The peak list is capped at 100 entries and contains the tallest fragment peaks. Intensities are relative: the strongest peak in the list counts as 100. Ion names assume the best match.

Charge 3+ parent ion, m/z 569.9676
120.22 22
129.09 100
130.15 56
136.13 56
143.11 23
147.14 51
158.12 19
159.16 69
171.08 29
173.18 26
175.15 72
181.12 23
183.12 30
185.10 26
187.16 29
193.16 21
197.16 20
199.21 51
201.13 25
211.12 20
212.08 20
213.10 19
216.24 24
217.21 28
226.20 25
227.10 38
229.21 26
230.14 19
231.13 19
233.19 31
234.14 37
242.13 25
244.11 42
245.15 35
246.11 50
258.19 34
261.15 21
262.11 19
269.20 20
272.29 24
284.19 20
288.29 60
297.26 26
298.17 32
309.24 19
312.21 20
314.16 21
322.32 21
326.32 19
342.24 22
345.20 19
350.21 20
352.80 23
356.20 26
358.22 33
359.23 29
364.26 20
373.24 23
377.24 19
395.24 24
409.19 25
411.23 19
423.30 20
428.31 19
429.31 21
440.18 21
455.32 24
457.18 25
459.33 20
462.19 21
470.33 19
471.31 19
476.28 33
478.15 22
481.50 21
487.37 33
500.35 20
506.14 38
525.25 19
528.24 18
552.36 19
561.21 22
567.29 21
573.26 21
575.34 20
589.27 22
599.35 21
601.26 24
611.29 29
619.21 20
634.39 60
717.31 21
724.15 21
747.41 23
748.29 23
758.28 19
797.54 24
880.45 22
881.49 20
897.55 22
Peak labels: 120.22 = immonium F, 129.09 = y1-H2O, 147.14 = y1, 226.20 = b2, 244.11 = b4²⁺ or y2-NH3, 261.15 = y2, 345.20 = a3 or y3-NH3, 373.24 = b3, 476.28 = y4, 481.50 = y8²⁺, 487.37 = b4, 589.27 = y5, 611.29 = y10²⁺, 634.39 = b5, 717.31 = y6, 747.41 = b6
Possible sequences:
  KPFNFLPM[Oxidation]QINTNK, 0.99
Mods: oxidation on M8; Formula: C78H122N20O21S; Theoretical neutral mass: 1706.8814 Da; Explained intensity: 20%; Bond coverage: 10 of 13; Protein match: Pericentriolar material 1 protein (Pcm1, Q9R0L6); Position in protein: 139-152

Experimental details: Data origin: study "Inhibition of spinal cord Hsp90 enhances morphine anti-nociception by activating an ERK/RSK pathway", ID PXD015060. Sample source (organism): Mus musculus. The sample: material: spinal cord lysate; extract: SDS-PAGE gel slice, in-gel trypsin digest. For these measurements the instrument was Orbitrap Fusion Lumos. MS2 resolution: low (0.5 m/z tolerance).